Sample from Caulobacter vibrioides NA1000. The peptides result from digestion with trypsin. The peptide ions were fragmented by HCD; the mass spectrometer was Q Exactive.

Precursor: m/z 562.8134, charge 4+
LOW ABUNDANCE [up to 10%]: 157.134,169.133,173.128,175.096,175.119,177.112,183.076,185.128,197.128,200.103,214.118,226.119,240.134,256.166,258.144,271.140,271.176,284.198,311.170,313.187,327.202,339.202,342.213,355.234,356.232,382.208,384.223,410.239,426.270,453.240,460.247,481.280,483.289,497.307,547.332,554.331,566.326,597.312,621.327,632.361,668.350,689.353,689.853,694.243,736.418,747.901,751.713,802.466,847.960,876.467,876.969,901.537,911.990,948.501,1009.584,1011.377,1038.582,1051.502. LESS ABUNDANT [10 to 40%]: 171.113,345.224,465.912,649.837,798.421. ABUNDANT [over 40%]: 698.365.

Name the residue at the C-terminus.
R = arginine.

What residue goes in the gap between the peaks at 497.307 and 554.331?
Here the gap is 57.024, a match for glycine (G) with its residue mass of 57.021.

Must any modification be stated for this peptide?
The answer is no.

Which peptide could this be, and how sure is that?
AVLAAAGVTVPGGGLFNRHDVAR
Assignment confidence: 0.99

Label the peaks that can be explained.
int LA-CO = 157.134; int VP-CO = 169.133; b(2) = 171.113; y(1) = 175.119; int LA = 185.128; int VP = 197.128; int AAG = 200.103; int AAA = 214.118; int GVT-H2O = 240.134; int LAA = 256.166; int GVT = 258.144; int AAAG = 271.140; b(3) = 284.198; int VPGG = 311.170; int LAAA = 327.202; y(3) = 345.224; b(4) = 355.234; int PGGGL = 382.208; b(5) = 426.270; y(4) = 460.247; y(13)(3+) = 465.912; b(6) = 497.307; b(7) = 554.331; y(5) = 597.312; y(11)(2+) = 621.327; y(12)(2+) = 649.837; y(13)-H2O(2+) = 689.353; y(13)-NH3(2+) = 689.853; y(13)(2+) = 698.365; y(14)(2+) = 747.901; y(15)(2+) = 798.421; y(16)(2+) = 847.960; y(17)(2+) = 876.467; y(17)(2+) iso1 = 876.969; y(18)(2+) = 911.990